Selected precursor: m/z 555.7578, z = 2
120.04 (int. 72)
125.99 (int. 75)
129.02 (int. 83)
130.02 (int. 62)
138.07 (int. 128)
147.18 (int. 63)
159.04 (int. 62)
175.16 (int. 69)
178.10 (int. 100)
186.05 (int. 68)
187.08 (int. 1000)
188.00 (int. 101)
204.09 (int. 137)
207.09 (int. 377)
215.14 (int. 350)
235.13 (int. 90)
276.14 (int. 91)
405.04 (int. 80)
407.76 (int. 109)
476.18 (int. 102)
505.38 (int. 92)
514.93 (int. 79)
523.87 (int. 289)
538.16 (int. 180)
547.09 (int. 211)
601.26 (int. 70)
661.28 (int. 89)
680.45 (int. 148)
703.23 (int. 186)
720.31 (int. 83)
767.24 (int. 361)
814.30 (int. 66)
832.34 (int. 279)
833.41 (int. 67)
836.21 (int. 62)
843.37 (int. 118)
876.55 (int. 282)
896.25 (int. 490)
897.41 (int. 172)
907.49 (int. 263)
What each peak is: 175.16 = y(1)+; 187.08 = a(2)+; 215.14 = b(2)+; 276.14 = y(2)+; 405.04 = y(3)+; 476.18 = y(4)+; 505.38 = y(9)++; 767.24 = y(7)+; 896.25 = y(8)+; 897.41 = y(8)+ M+1
Candidate peptides:
  TLESGM(ox)AETR, high
PTMs: oxidation on M6
Chemical formula: C43H75N13O19S
Calculated mass: 1109.5023 Da
Precursor mass error: -1.1 ppm
From protein: Cationic amino acid transporter 3 (SLC7A3, Q8WY07)
Position in protein: 18-27
Protein's organism: Homo sapiens
Measured neutral mass: 1109.501 Da
Residues the ladder does not order: S4-M6

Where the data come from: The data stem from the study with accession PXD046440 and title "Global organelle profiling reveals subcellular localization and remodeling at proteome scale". Species in the dataset: Homo sapiens and Human coronavirus OC43. Peptides were generated by digestion with trypsin. Fragment spectra were generated by HCD and measured on Orbitrap Fusion Lumos. Fragment m/z values are accurate only to about 0.5.